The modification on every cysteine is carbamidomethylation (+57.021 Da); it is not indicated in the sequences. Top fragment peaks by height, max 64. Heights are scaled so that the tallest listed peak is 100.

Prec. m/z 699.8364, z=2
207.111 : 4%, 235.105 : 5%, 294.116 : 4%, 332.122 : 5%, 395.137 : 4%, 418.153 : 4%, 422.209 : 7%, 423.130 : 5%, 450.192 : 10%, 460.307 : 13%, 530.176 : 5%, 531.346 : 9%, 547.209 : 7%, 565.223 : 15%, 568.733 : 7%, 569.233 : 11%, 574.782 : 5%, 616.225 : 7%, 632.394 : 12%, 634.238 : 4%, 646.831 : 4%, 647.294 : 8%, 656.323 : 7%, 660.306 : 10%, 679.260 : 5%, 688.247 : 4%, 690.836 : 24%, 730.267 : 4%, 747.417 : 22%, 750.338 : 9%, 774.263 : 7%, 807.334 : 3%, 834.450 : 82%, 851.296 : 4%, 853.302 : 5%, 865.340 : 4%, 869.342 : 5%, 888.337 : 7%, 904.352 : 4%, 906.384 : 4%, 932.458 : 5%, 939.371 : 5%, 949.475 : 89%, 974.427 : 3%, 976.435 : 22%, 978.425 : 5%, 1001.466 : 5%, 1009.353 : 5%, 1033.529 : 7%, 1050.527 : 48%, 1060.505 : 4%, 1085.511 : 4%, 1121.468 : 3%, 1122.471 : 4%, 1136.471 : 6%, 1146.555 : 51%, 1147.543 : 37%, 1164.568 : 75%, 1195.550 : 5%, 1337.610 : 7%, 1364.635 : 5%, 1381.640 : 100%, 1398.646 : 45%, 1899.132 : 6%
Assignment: SFNTDSDTASIIK [99%]
Mods: none; Elemental formula: C59H95N15O24; Share of listed intensity explained: 60%; Source protein: UTP--glucose-1-phosphate uridylyltransferase (PDIGIT_LOCUS7501, A0A9W4UDY4); Position in protein: 176-188; Taxon: Periconia digitata; Peptide ends: one end was not made by the enzyme; Order not shown by the fragments: S10-K13
Peaks accounted for: 460.307 y4, 531.346 y5 +A, 632.394 y6 +T, 747.417 y7 +D, 834.450 y8 +S, 949.475 y9 +D, 1050.527 y10 +T, 1164.568 y11 +N, 656.323 y12++ +F, 235.105 b2 +SF, 450.192 b4 +NT, 565.223 b5 +D, 939.371 b9, 932.458 y9-NH3, 1146.555 y11-H2O, 1147.543 y11-NH3, 332.122 b3-NH3, 547.209 b5-H2O, 634.238 b6-H2O, 851.296 b8-NH3, 1009.353 b10-NH3, 1121.468 b11-H2O, 1122.471 b11-NH3, 207.111 a2, 690.836 precursor-H2O++, 418.153 NTDS internal

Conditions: The biological material was derived from Periconia digitata. The sample: strain: Y3 (CNCM I-4278); material: mycelium. Cleaved with trypsin. Instrument | timsTOF Pro.